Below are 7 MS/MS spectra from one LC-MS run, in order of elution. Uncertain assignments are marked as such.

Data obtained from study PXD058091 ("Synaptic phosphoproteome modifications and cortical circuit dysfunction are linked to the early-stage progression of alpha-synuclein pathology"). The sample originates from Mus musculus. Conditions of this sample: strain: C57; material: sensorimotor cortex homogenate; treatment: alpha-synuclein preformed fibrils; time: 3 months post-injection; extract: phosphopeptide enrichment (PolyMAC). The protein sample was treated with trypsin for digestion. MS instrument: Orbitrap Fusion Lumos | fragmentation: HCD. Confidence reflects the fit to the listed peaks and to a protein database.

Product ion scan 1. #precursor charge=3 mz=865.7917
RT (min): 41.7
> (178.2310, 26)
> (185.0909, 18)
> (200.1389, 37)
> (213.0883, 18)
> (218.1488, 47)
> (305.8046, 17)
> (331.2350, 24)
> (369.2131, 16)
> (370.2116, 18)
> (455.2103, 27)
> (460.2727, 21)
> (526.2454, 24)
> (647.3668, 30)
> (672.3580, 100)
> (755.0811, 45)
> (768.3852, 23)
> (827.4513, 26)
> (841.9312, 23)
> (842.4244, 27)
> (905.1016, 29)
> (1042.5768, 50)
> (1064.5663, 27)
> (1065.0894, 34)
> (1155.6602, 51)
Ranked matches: {"AKTS[+79.9663]PVKSNAPAAHLEIKPDELAK": "70%", "AKTSPVKS[+79.9663]NAPAAHLEIKPDELAK": "10%", "AKT[+79.9663]SPVKSNAPAAHLEIKPDELAK": "10%"}
Protein's organism: Mus musculus
Assigned peaks (first sequence): {"218.1488": "y2", "331.2350": "y3", "460.2727": "y4", "672.3580": "y6", "1042.5768": "y9", "1155.6602": "y10", "200.1389": "b2", "841.9312": "b16^2+", "370.2116": "b4-H3PO4", "768.3852": "b15-H2O^2+", "185.0909": "PD-CO internal", "213.0883": "PD internal", "455.2103": "PDEL internal"}

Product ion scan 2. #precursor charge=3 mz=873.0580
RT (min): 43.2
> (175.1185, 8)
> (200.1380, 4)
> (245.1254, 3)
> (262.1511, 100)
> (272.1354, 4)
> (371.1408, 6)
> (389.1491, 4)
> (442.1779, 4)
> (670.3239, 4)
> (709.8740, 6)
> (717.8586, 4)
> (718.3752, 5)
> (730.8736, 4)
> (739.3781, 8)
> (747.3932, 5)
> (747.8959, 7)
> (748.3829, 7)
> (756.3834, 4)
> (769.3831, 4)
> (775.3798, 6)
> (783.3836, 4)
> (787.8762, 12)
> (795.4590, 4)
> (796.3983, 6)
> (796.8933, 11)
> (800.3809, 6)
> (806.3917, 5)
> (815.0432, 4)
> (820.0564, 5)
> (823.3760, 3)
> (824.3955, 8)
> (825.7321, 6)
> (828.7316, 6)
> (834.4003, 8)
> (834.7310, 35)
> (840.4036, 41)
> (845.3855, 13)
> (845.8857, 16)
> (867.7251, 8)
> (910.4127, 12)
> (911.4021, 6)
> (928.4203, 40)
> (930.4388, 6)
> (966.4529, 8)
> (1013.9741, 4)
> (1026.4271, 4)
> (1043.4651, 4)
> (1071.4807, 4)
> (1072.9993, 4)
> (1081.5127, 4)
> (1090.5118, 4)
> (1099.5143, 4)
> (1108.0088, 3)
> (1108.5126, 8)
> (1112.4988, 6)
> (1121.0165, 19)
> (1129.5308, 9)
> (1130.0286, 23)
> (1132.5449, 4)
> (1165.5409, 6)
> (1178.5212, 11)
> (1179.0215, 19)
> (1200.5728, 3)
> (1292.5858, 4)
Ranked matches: {"[+42.0106]-MNTAPSRPS[+79.9663]PTRRDPYSFGDSR": "60%", "[+42.0106]-MNTAPSRPSPT[+79.9663]RRDPYSFGDSR": "25%"}
Protein's organism: Mus musculus
Assigned peaks (first sequence): {"175.1185": "y1", "262.1511": "y2", "928.4203": "y8", "1043.4651": "y9", "1165.5409": "y20^2+", "389.1491": "b3", "800.3809": "b7", "787.8762": "b13^2+", "845.3855": "b14^2+", "1121.0165": "b19^2+", "1178.5212": "b20^2+", "245.1254": "y2-NH3", "910.4127": "y8-H2O", "911.4021": "y8-NH3", "1026.4271": "y9-NH3", "371.1408": "b3-H2O", "442.1779": "b4-H2O", "966.4529": "b9-H3PO4", "796.3983": "b14-H3PO4^2+", "1112.4988": "b19-NH3^2+", "1129.5308": "b20-H3PO4^2+", "840.4036": "parent-H3PO4^3+", "272.1354": "RD internal", "796.8933": "b14-H3PO4^2+ M+1", "845.8857": "b14^2+ M+1", "1179.0215": "b20^2+ M+1"}

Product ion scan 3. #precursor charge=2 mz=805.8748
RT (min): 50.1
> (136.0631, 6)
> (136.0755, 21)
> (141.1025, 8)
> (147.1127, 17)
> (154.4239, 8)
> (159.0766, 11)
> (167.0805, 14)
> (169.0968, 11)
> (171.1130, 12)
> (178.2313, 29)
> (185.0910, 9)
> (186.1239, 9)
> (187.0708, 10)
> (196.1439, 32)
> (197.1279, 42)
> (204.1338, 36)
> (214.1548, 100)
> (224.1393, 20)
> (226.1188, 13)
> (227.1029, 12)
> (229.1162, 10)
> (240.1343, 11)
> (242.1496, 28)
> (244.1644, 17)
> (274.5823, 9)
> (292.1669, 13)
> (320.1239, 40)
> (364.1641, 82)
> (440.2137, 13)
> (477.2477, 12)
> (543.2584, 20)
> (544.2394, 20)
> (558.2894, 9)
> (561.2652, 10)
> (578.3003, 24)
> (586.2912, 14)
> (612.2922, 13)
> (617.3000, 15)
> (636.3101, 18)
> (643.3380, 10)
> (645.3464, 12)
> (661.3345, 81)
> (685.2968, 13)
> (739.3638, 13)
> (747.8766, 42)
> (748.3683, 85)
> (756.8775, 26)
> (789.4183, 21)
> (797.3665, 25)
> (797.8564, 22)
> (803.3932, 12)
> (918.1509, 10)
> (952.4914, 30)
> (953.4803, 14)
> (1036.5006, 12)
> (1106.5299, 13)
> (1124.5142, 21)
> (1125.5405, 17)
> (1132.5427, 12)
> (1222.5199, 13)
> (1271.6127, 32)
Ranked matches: {"QIFGDYKT[+79.9663]TIC[+57.0215]GK": "60%", "QIFGDYKTT[+79.9663]IC[+57.0215]GK": "30%"}
Protein's organism: Mus musculus
Assigned peaks (first sequence): {"147.1127": "y1", "204.1338": "y2", "364.1641": "y3", "477.2477": "y4", "578.3003": "y5", "1222.5199": "y10", "685.2968": "y11^2+", "242.1496": "b2", "561.2652": "b5", "186.1239": "y2-H2O", "661.3345": "y6-H3PO4", "952.4914": "y8-H3PO4", "1271.6127": "y11-H3PO4", "636.3101": "y11-H3PO4^2+", "224.1393": "b2-H2O", "543.2584": "b5-H2O", "544.2394": "b5-NH3", "1036.5006": "b9-H3PO4", "214.1548": "a2", "756.8775": "parent-H3PO4^2+", "292.1669": "YK internal", "320.1239": "FGD internal", "136.0755": "Imm-Y"}

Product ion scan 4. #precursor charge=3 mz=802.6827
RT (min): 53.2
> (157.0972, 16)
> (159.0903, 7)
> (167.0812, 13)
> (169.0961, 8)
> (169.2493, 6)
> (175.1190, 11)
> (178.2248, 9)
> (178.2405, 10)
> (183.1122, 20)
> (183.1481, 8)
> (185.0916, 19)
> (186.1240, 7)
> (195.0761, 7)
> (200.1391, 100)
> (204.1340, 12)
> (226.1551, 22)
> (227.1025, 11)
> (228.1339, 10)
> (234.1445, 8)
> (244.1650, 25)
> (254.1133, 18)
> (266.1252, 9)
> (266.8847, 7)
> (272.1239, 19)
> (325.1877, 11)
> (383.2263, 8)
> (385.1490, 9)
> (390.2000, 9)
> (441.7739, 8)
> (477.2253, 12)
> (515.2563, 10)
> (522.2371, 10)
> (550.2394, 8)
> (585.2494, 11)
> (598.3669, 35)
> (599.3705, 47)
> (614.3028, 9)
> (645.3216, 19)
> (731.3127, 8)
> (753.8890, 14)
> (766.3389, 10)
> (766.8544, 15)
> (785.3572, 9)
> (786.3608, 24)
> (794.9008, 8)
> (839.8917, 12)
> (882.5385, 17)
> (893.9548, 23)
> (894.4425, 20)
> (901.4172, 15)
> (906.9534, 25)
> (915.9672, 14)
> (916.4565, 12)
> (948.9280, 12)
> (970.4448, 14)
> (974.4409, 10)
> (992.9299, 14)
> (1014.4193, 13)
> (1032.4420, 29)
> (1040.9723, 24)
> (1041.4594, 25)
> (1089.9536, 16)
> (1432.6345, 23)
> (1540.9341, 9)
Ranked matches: {"NLPSSMFVSSDDASRS[+79.9663]PASGEGK": "60%", "NLPSSMFVSSDDAS[+79.9663]RSPASGEGK": "15%", "NLPSSMFVSS[+79.9663]DDASRSPASGEGK": "10%", "NLPSSMFVS[+79.9663]SDDASRSPASGEGK": "5%"}
Protein's organism: Mus musculus
Assigned peaks (first sequence): {"204.1340": "y2", "390.2000": "y4", "477.2253": "y5", "645.3216": "y7", "1089.9536": "y21^2+", "228.1339": "b2", "325.1877": "b3", "186.1240": "y2-H2O", "266.1252": "y6-NH3^2+", "1432.6345": "y15-H3PO4", "839.8917": "y17-H3PO4^2+", "948.9280": "y19-H3PO4^2+", "1040.9723": "y21-H3PO4^2+", "200.1391": "a2", "254.1133": "PSS-H2O internal", "272.1239": "PSS internal"}

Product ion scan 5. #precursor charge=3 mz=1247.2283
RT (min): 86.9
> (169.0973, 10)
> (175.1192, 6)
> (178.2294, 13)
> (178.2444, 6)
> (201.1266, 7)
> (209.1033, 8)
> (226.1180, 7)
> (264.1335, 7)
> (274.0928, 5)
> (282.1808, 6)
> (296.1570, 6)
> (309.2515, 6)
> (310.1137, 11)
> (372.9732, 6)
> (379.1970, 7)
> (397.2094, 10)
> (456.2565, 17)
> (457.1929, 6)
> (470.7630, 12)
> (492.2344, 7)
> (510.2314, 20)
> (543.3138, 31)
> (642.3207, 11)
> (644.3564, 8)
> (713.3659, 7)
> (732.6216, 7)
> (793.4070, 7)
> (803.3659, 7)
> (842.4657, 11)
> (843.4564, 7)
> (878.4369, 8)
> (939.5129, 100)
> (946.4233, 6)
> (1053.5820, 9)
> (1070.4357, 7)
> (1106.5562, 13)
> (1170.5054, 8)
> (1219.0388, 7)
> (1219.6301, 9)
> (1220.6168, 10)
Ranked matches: {"GHDLSPLASDILTNTSGSM[+15.9949]DEGDDY[+79.9663]LPPTTPAVEK": "35%", "GHDLSPLASDILTNTS[+79.9663]GSM[+15.9949]DEGDDYLPPTTPAVEK": "20%", "GHDLSPLASDILTNTSGS[+79.9663]M[+15.9949]DEGDDYLPPTTPAVEK": "20%", "GHDLSPLASDILTNT[+79.9663]SGSM[+15.9949]DEGDDYLPPTTPAVEK": "10%"}
Assigned peaks (first sequence): {"543.3138": "y5", "644.3564": "y6", "842.4657": "y8", "939.5129": "y9", "310.1137": "b3", "510.2314": "b5", "878.4369": "b9", "1106.5562": "b11", "1219.6301": "b12", "169.0973": "PA internal", "282.1808": "PLA internal", "397.2094": "PPTT internal"}

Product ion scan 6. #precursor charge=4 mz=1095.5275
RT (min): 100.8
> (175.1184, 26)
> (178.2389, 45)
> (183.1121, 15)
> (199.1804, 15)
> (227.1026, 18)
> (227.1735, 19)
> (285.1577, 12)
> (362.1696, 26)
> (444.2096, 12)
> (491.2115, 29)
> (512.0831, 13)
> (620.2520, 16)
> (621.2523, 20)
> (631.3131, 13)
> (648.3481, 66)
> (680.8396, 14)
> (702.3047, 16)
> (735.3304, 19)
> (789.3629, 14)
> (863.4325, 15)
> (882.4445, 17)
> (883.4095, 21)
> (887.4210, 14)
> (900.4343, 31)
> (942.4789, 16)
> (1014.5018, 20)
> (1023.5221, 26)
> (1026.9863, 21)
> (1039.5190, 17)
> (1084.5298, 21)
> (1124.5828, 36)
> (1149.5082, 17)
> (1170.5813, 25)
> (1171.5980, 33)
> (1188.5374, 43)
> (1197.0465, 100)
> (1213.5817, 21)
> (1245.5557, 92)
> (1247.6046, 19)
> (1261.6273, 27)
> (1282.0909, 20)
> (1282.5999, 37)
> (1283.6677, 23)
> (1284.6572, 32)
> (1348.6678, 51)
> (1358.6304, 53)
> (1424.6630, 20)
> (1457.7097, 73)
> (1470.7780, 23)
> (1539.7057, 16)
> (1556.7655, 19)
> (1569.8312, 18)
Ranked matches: {"LLSENEDVLAEFATGQVAVPEDGSWMEISHTFIDYGPGVR": "90%"}
Theoretical neutral mass: 4378.0740 Da
Precursor error: +1.6 ppm
Matched intensity: 40%
Protein's organism: Mus musculus
Assigned peaks: {"175.1184": "y1", "648.3481": "y6", "1023.5221": "y9", "1124.5828": "y10", "1261.6273": "y11", "631.3131": "y11^2+", "1348.6678": "y12", "1197.0465": "y21^2+", "1282.0909": "y23^2+", "227.1735": "b2", "900.4343": "b8", "1213.5817": "b11", "1188.5374": "y21-NH3^2+", "883.4095": "b8-NH3", "199.1804": "a2", "444.2096": "LSEN internal", "1282.5999": "y23^2+ M+1"}
Apparently also in the isolation window: AGYTDQVVIGMDVAASEFYR/2 at m/z 1096.52, with b7 735.3304, y11 1245.5557, y12 1358.6304, y13 1457.7097, y14 1556.7655

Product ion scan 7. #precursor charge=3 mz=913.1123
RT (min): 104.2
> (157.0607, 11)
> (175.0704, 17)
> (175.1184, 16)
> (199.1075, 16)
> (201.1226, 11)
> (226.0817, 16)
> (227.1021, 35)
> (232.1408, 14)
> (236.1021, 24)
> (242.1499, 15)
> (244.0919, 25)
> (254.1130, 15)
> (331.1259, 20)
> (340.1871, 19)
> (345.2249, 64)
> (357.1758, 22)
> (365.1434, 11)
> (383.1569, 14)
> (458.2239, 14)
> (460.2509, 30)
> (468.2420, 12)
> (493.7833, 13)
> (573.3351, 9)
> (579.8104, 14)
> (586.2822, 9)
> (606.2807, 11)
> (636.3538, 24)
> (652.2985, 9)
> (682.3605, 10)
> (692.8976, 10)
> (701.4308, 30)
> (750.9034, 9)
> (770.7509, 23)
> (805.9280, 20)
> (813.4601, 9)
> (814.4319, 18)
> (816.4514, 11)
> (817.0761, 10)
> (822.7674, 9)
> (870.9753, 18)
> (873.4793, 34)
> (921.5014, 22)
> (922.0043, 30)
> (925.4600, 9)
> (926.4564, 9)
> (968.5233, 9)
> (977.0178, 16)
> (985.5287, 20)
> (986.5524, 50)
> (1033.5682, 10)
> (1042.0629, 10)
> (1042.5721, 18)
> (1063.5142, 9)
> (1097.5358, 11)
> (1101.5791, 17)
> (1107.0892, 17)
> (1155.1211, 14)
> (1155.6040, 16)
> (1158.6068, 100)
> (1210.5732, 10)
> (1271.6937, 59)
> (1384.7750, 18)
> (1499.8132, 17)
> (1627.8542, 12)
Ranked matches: {"SSSS[+79.9663]PELQTLQDILGDLGDKIDIGR": "60%", "SSS[+79.9663]SPELQTLQDILGDLGDKIDIGR": "25%", "SS[+79.9663]SSPELQTLQDILGDLGDKIDIGR": "10%"}
Protein's organism: Mus musculus
Assigned peaks (first sequence): {"175.1184": "y1", "232.1408": "y2", "345.2249": "y3", "460.2509": "y4", "573.3351": "y5", "701.4308": "y6", "816.4514": "y7", "873.4793": "y8", "986.5524": "y9", "493.7833": "y9^2+", "1101.5791": "y10", "1158.6068": "y11", "579.8104": "y11^2+", "1271.6937": "y12", "636.3538": "y12^2+", "1384.7750": "y13", "692.8976": "y13^2+", "1499.8132": "y14", "1627.8542": "y15", "814.4319": "y15^2+", "870.9753": "y16^2+", "921.5014": "y17^2+", "985.5287": "y18^2+", "1042.0629": "y19^2+", "1155.1211": "y21^2+", "175.0704": "b2", "805.9280": "y15-NH3^2+", "977.0178": "y18-NH3^2+", "1033.5682": "y19-NH3^2+", "157.0607": "b2-H2O", "244.0919": "b3-H2O", "331.1259": "b4-H3PO4", "199.1075": "PE-CO internal", "227.1021": "PE internal", "242.1499": "LQ internal", "340.1871": "PEL internal", "357.1758": "LQD internal", "458.2239": "TLQD internal", "468.2420": "PELQ internal", "922.0043": "y17^2+ M+1", "1042.5721": "y19^2+ M+1"}